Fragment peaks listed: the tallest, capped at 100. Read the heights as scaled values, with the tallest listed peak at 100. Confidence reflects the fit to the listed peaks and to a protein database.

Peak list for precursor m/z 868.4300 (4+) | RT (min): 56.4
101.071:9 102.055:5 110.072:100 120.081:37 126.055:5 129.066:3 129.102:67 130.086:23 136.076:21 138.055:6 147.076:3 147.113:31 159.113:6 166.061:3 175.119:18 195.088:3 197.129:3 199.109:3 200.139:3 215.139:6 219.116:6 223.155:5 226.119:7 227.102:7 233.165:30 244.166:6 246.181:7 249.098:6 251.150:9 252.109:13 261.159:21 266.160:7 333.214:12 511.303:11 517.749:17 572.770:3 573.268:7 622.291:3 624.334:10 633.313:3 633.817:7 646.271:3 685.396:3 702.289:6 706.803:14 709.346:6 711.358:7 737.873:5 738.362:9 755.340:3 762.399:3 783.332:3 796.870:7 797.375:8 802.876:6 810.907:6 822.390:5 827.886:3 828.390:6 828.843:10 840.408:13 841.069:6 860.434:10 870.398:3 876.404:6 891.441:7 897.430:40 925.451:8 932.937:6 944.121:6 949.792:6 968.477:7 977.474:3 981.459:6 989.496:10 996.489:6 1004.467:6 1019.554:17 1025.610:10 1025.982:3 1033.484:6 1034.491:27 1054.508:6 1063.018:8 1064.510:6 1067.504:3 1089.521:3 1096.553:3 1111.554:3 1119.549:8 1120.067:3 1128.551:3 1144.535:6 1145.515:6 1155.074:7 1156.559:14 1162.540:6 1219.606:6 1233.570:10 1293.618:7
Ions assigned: 147.113: y1, 246.181: y2, 333.214: y3, 624.334: y5, 840.408: y7, 897.430: y8, 1034.491: y9, 517.749: y9 2+, 1162.540: y10, 1233.570: y11, 876.404: y15 2+, 261.159: b2, 511.303: b4, 762.399: b6, 891.441: b7, 1156.559: b9, 1293.618: b10, 711.358: b11 2+, 810.907: b13 2+, 860.434: b14 2+, 989.496: b16 2+, 1063.018: b17 2+, 1119.549: b18 2+, 1155.074: b19 2+, 949.792: b24 3+, 129.102: y1-H2O, 130.086: y1-NH3, 822.390: y7-H2O, 1144.535: y10-H2O, 1145.515: y10-NH3, 572.770: y10-H2O 2+, 573.268: y10-NH3 2+, 802.876: y14-H2O 2+, 981.459: y17-NH3 2+, 737.873: b12-H2O 2+, 738.362: b12-NH3 2+, 1054.508: b17-NH3 2+, 233.165: a2, 195.088: internal HG, 200.139: internal KA, 223.155: internal IH-CO, 251.150: internal IH, 252.109: internal HN, 266.160: internal HK, 101.071: immonium Q, 102.055: immonium E, 110.072: immonium H, 120.081: immonium F, 136.076: immonium Y
Possible sequences: {"LFIHNHEQHHKAQVEEFLAQHGSEYQSVK": "99%"}
Chemical formula: C155H228N46O46; Backbone bonds with an ion: 20 of 28; Protein match: Procollagen-lysine,2-oxoglutarate 5-dioxygenase 1 (PLOD1, Q02809); Protein's organism: Homo sapiens; Measured neutral mass: 3469.691 Da; Order not fixed by the main ion series: L1-F2, I3-H4, N5-H6, Q8-H9, A12-Q13, S23-E24, Y25-Q26

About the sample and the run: Species of origin: Homo sapiens. Recorded for this sample: material: primary fibroblasts; treatment: untreated control; extract: cytoplasmic fraction; method: LC-MS/MS data-dependent, Q Exactive, label-free. enzyme=trypsin. The data were collected using HCD fragmentation.